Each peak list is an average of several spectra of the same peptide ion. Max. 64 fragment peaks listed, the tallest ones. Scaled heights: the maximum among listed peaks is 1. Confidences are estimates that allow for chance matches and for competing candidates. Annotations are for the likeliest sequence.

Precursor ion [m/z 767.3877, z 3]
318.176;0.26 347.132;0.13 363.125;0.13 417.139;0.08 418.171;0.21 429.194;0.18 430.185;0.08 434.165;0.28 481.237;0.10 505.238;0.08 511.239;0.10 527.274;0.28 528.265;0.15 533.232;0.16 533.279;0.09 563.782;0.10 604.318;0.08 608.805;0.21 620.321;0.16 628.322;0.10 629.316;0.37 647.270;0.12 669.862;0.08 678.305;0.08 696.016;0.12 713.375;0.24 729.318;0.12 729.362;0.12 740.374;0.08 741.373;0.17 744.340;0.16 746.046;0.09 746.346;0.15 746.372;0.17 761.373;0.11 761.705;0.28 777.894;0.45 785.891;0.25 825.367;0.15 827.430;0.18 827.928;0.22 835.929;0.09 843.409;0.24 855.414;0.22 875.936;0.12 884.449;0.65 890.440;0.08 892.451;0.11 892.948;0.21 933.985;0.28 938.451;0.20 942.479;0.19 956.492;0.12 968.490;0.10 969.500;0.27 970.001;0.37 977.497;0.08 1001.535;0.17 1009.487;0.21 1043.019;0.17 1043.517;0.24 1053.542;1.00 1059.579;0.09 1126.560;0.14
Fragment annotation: y5+ = 533.279; y6+ +A = 604.318; y7+ +H = 741.373; y8+ +N = 855.414; y9+ +I = 968.490; y10++ +S = 528.265; y11+ +A = 1126.560; y11++ = 563.782; y12++ +I = 620.321; y13++ +V = 669.862; y14++ +S = 713.375; y15++ +E = 777.894; y16++ +V = 827.430; y18++ +VN = 933.985; y19++ +A = 969.500; y20++ +M(ox) = 1043.019; y21+++ +T = 729.362; b3+ +NTM(ox) = 363.125; b4+ +A = 434.165; b5+ +V = 533.232; b6+ +N = 647.270; b7+ +V = 746.346; b4-NH3+ = 417.139; b7-NH3+ = 729.318; a5+ = 505.238; p-CH4SO+++ = 746.046; p-H2O+++ = 761.373; p-NH3+++ = 761.705; int. NVES = 430.185; p-CH4SO+++ 13C = 746.372; y16++ 13C = 827.928; y19++ 13C = 970.001; y20++ 13C = 1043.517
Rank 1: NTM(ox)AVNVESVIASINHAGAVMR [99%]
Mods: oxidation on M3; Molecular formula: C95H162N30O32S2; Theoretical neutral mass: 2299.1413 Da

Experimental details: Sampled organism(s): Zea mays. The peptide ions were fragmented by CID.